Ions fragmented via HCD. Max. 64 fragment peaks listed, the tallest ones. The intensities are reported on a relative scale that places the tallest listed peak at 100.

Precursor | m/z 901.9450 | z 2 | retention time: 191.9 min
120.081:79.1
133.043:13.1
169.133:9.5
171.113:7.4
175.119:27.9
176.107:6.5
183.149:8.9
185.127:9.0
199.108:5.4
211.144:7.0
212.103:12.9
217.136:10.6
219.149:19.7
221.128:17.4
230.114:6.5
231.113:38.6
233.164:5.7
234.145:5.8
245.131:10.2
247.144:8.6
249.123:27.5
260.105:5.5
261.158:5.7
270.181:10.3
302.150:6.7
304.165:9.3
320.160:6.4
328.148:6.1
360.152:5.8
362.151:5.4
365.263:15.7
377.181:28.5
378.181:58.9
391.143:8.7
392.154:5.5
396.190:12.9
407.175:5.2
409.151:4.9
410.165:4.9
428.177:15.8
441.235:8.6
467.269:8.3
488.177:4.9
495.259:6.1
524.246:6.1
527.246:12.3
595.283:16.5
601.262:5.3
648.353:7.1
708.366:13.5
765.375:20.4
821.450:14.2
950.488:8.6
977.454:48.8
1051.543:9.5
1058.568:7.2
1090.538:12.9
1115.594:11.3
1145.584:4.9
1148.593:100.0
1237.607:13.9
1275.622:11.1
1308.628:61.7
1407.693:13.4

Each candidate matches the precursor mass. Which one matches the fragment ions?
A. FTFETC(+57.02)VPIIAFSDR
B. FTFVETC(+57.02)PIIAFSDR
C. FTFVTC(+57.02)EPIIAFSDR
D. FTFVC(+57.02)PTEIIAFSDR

Which one? D, FTFVC(+57.02)PTEIIAFSDR. Matched fragment ions of the b and y series: 9 for A, 11 for B, 11 for C and 14 for D.

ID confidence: confident, 99%
Assignments: 120.081 -> imm F | 133.043 -> imm C(cam) | 171.113 -> internal PT-CO | 175.119 -> y1 | 185.127 -> internal IA | 199.108 -> internal PT | 219.149 -> internal FV-CO | 221.128 -> a2 | 231.113 -> b2-H2O | 247.144 -> internal FV | 249.123 -> b2 | 260.105 -> internal VC(+57.02) | 328.148 -> internal PTE | 360.152 -> y3-NH3 | 377.181 -> y3 | 378.181 -> b3-H2O | 396.190 -> b3 | 407.175 -> internal FVC(+57.02) | 441.235 -> internal PTEI | 488.177 -> internal C(+57.02)PTE | 495.259 -> b4 | 524.246 -> y4 | 595.283 -> y5 | 708.366 -> y6 | 821.450 -> y7 | 950.488 -> y8 | 1051.543 -> y9 | 1148.593 -> y10 | 1308.628 -> y11 | 1407.693 -> y12